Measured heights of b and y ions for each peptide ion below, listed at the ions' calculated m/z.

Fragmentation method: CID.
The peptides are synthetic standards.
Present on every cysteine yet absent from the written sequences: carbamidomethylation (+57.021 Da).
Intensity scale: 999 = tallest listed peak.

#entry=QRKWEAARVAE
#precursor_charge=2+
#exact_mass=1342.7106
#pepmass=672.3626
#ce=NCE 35
285.167  114 b_2+; 400.214  23 b_6++; 413.262  45 b_3+; 435.733  23 b_7++; 466.235  11 y_8++; 474.267  261 y_4+; 513.783  340 b_8++; 530.283  79 y_9++;
545.304  68 y_5+; 563.317  114 b_9++; 599.341  999 b_4+; 608.333  760 y_10++; 616.341  568 y_6+; 728.384  261 b_5+; 745.384  125 y_7+; 799.421  23 b_6+;
870.458  57 b_7+; 931.463  238 y_8+; 1059.558  465 y_9+

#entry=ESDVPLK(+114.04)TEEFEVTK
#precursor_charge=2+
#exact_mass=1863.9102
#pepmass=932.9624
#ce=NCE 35
332.109  20 b_3+; 347.229  10 y_3+; 431.177  20 b_4+; 476.271  10 y_4+; 612.809  20 y_9++; 623.340  30 y_5+; 717.877  999 y_11++; 752.383  20 y_6+;
767.412  70 y_12++; 881.425  40 y_7+; 883.452  30 b_7+; 982.473  150 y_8+; 984.500  20 b_8+; 1224.611  60 y_9+; 1337.695  10 y_10+; 1434.747  230 y_11+

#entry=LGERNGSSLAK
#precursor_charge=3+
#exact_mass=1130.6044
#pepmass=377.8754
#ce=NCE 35
147.113  20 y_1+; 171.113  60 b_2+; 209.637  20 y_4++; 218.150  20 y_2+; 228.632  20 b_4++; 281.663  20 y_6++; 285.653  20 b_5++; 300.155  210 b_3+;
314.164  20 b_6++; 331.234  20 y_3+; 338.685  10 y_7++; 357.680  30 b_7++; 416.735  60 y_8++; 418.266  100 y_4+; 456.257  10 b_4+; 457.738  30 b_9++;
481.257  440 y_9++; 493.257  30 b_10++; 505.298  20 y_5+; 509.767  999 y_10++; 562.320  20 y_6+; 570.299  10 b_5+